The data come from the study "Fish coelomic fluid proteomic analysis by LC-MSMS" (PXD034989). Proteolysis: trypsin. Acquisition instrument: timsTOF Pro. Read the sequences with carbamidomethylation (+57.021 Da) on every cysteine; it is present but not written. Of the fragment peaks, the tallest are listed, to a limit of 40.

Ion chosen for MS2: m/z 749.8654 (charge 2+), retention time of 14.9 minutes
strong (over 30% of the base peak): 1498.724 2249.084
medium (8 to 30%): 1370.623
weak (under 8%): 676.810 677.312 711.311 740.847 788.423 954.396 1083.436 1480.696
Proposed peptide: FREYDNEELRK (0.90)
Elemental formula: C65H99N19O22; Calculated monoisotopic mass: 1497.7212 Da; Precursor error: -3.3 ppm; Bonds covered: 4 of 10; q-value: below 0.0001
Fragment matches:
788.423 → y(6)
711.311 → b(5)
954.396 → b(7)
1083.436 → b(8)
676.810 → b(10)^2+
1498.724 → p
677.312 → b(10)^2+ 13C